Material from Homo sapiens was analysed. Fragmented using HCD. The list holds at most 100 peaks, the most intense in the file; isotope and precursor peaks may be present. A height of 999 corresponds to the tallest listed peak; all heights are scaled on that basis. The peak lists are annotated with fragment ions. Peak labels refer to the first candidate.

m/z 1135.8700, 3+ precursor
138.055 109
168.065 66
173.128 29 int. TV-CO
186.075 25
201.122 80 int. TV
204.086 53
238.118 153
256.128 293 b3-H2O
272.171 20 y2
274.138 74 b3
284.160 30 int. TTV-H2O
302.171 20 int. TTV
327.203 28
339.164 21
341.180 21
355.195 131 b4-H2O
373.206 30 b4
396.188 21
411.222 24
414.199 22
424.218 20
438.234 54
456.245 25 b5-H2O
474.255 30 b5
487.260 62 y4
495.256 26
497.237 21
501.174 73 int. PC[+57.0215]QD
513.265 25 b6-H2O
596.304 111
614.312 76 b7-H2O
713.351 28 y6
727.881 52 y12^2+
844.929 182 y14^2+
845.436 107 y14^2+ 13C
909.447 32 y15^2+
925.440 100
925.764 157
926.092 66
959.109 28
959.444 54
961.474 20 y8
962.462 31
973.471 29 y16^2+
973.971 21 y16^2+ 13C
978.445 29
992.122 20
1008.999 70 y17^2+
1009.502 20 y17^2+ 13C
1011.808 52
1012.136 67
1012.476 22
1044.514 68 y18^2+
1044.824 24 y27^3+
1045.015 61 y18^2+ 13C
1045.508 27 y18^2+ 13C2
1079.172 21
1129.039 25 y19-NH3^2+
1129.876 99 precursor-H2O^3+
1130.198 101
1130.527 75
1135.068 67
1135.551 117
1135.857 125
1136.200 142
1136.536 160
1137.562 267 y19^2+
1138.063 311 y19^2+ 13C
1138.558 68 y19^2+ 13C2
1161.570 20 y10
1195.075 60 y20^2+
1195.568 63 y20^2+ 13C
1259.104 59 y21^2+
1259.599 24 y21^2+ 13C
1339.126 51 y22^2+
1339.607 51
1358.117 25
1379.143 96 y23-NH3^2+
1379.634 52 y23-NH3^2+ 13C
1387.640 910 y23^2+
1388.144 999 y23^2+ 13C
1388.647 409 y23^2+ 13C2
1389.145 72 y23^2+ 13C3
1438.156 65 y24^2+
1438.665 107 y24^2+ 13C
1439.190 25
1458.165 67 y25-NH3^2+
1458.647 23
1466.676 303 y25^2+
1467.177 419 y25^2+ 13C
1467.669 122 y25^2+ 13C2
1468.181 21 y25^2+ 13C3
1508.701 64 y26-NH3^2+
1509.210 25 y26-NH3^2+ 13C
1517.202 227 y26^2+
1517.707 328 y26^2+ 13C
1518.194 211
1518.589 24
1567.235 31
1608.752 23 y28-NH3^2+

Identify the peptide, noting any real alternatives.
1. ATTVTGTPC[+57.0215]QDWAAQEPHRHSIFTPETNPR - 99%